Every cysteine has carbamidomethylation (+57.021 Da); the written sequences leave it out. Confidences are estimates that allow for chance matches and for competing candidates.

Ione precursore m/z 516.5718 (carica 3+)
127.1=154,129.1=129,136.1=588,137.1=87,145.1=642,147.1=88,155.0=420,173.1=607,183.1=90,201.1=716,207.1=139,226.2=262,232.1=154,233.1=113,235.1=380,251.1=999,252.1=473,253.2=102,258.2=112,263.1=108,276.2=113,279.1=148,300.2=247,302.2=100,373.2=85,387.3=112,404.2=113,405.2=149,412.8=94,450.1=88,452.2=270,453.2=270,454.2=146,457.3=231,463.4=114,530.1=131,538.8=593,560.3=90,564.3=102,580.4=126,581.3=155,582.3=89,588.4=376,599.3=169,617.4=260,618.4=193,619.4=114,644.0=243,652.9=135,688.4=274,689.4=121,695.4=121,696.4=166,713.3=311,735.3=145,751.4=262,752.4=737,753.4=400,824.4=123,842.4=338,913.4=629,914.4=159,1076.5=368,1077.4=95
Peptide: ATAEVYAENGHEEK - confident, 99%
Theoretical neutral mass: 1546.6900 Da
Intensity explained: 50%
Cleavages seen: 11 of 13
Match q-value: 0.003
Observed mass: 1546.694 Da
Residues whose order the peaks leave open: A1-T2, G10-H11
Annotation:
145.1	a2
913.4	y8
173.1	b2
538.8	y9^2
136.1	Imm-Y
155.0	b2-H2O
588.4	y10^2
1076.5	y9
842.4	y7
713.3	y6
688.4	y12^2
226.2	b3-H2O
617.4	b6-H2O
300.2	y5^2
457.3	y8^2
599.3	y5
914.4	y8 M+1
581.3	y5-H2O
405.2	y3
652.9	y11^2
129.1	y1-H2O
824.4	y7-H2O
695.4	y6-H2O
276.2	y2
258.2	y2-H2O
1077.4	y9 M+1
412.8	y7-H2O^2
147.1	y1
373.2	b4

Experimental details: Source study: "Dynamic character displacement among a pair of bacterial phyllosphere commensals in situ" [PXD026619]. Organisms in this study: Rhizobium sp. Leaf68 and Sphingomonas sp. Leaf257. Enzymatic digestion was performed using trypsin. Data were collected with HCD fragmentation on Orbitrap Fusion. The fragment scans are low resolution (about ±0.5 m/z).